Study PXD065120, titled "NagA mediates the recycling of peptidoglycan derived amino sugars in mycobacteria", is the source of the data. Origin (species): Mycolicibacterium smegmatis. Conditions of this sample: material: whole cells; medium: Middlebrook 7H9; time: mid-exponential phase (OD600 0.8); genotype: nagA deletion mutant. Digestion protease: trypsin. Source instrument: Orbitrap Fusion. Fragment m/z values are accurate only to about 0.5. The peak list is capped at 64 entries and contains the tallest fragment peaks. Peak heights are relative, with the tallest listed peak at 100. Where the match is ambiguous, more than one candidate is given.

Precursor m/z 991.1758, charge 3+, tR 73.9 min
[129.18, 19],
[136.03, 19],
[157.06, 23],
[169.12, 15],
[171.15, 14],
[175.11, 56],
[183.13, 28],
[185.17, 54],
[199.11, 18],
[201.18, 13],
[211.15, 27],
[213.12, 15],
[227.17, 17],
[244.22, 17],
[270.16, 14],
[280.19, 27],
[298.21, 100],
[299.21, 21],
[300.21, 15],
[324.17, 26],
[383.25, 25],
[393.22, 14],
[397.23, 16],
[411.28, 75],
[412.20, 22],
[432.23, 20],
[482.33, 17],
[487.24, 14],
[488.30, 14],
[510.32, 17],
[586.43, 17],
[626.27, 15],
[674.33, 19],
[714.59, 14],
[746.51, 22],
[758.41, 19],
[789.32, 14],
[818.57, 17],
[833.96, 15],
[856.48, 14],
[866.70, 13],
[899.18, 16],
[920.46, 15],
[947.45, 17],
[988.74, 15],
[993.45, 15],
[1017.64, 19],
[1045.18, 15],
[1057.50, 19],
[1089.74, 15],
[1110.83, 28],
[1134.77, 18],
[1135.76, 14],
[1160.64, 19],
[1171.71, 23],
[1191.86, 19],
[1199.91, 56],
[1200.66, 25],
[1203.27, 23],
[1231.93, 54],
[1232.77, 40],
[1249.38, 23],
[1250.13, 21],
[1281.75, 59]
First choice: SPILVGGQMLNLQEPSHLHVM[Oxidation]GEVVDR 0.99
Molecular formula: C128H211N37O40S2
Monoisotopic mass: 2970.5055 Da
Error: +0.0 ppm
Bonds covered: 14 of 26
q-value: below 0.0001
Observed mass: 2970.506 Da
Order taken from the database: S1-P2, G7-Q8, N11-E14, P15-L18, V20-M21, G22-E23, V24-D26
What each peak is: 157.06 -> a_2 or y_1-H2O; 175.11 -> y_1; 185.17 -> b_2; 270.16 -> a_3; 280.19 -> b_3-H2O; 298.21 -> b_3; 383.25 -> a_4; 393.22 -> b_4-H2O; 411.28 -> b_4; 412.20 -> b_4 isotope; 482.33 -> a_5; 488.30 -> y_4; 510.32 -> b_5; 674.33 -> y_6; 746.51 -> y_13++; 920.46 -> y_8; 988.74 -> y_17++; 1017.64 -> b_19-H2O++; 1045.18 -> y_18++; 1057.50 -> y_9; 1110.83 -> y_19++; 1203.27 -> y_21++; 1231.93 -> y_22++